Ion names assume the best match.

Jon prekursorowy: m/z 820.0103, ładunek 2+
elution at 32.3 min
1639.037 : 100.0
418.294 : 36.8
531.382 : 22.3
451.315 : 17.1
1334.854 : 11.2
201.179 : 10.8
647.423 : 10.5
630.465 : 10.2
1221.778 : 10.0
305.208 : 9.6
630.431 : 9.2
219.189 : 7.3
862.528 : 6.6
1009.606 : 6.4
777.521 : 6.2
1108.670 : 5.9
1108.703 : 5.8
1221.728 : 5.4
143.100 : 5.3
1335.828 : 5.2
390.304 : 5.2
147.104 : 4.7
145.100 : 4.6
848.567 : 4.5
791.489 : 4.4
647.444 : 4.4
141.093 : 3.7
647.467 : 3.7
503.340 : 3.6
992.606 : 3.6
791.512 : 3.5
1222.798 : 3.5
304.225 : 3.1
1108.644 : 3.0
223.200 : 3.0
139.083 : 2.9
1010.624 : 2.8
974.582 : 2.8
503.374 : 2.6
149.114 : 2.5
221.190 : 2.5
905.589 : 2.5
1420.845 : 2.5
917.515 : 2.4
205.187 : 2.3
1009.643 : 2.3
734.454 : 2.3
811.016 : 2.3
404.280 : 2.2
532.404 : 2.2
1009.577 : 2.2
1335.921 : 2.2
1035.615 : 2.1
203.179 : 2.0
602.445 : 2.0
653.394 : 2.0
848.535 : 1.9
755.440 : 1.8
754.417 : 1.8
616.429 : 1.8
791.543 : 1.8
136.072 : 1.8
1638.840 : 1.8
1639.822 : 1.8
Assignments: 451.315: y1 +K(itraq8); 647.444: y3 +PV; 791.489: y5 +GS; 862.528: y6 +A; 1009.606: y7 +F; 1108.670: y8 +V; 1221.728: y9 +I; 418.294: b1 +(itraq8)-I; 531.382: b2 +I; 777.521: b4 +VF; 848.567: b5 +A; 905.589: b6 +G; 992.606: b7 +S; 974.582: b7-H2O; 390.304: a1; 602.445: a3; 811.016: precursor-H2O++; 1639.037: precursor
ID: (itraq8)-IIVFAGSPVK(itraq8) - 99%
Error: -16.4 ppm | Cleavages seen: 8 of 9 | Source protein: 26S proteasome non-ATPase regulatory subunit 4 homolog (Ahy_A01g003961, A0A445EUE2) | Position in protein: 110-119 | Taxon: Arachis hypogaea | Neutral mass: 1638.006 Da | Order not fixed by the main ion series: P8-V9

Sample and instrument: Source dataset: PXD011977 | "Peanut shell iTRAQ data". Source organism: Arachis hypogaea. The sample: run type: fraction series; material: shell; extract: high-pH reversed-phase peptide fraction; itraq channels: mixed treatment conditions. The peptides result from digestion with trypsin. Instrument for these spectra: TripleTOF 5600.